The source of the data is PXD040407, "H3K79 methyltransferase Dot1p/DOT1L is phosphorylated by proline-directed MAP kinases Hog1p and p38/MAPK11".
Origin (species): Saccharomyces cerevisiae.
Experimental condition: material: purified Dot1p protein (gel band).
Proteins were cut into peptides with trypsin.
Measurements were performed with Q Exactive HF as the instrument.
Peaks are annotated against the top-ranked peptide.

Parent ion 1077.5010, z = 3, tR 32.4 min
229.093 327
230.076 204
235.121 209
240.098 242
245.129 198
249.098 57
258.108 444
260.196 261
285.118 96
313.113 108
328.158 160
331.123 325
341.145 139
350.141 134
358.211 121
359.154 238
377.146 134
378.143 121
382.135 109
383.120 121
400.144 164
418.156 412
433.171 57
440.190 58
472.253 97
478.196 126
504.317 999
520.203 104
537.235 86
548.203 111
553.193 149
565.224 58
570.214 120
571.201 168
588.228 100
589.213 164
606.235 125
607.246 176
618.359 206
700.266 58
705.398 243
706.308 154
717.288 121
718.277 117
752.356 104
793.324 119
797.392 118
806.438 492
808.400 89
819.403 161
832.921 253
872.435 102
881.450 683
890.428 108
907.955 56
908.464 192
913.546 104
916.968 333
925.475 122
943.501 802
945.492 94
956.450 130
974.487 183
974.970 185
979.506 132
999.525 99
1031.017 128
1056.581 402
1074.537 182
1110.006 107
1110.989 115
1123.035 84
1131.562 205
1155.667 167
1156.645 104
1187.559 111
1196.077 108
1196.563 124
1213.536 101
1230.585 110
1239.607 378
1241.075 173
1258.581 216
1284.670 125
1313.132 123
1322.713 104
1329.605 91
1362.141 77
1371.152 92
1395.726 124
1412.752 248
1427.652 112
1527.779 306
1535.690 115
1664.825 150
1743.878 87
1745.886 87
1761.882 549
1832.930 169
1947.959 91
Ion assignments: 260.196: y2 +LK; 504.317: y4 +PF; 618.359: y5 +N; 705.398: y6 +S; 806.438: y7 +T; 943.501: y8 +H; 472.253: y8^2; 1056.581: y9 +I; 1412.752: y12 +QEV; 1527.779: y13 +D; 1664.825: y14 +H; 832.921: y14^2; 1761.882: y15 +P; 881.450: y15^2; 1832.930: y16 +A; 916.968: y16^2; 1947.959: y17 +D; 974.487: y17^2; 1031.017: y18^2 +L; 1074.537: y19^2 +S; 1131.562: y20^2 +N; 1196.077: y21^2 +E; 1239.607: y22^2 +S; 1313.132: y23^2 +F; 1427.652: y25^2 +ND; 606.235: b6; 1395.726: y12-NH3; 1743.878: y15-H2O; 872.435: y15-H2O^2; 907.955: y16-H2O^2; 908.464: y16-NH3^2; 1123.035: y20-NH3^2; 1187.559: y21-NH3^2; 1230.585: y22-H2O^2; 1362.141: y24-NH3^2; 258.108: b3-H2O; 359.154: b4-H2O; 588.228: b6-H2O; 589.213: b6-NH3; 230.076: int. ND; 235.121: int. PH; 245.129: int. PF; 313.113: int. TND-H2O; 331.123: int. TND; 358.211: int. PFL; 377.146: int. NDF; 418.156: int. STND; 440.190: int. HTSN; 478.196: int. TNDF; 607.246: int. PHDQE
Rank 1: STSTNDFSENSLDAPHDQEVIHTSNPFLK [near certain, 99%]
Formula: C138H208N38O52
Theoretical neutral mass: 3229.4800 Da
Bonds covered: 20 of 28
Source protein: Serine/threonine-protein kinase PTK2/STK2 (PTK2, P47116)
Order taken from the database: S1-T4, N5-D6, Q18-V20, P26-F27, L28-K29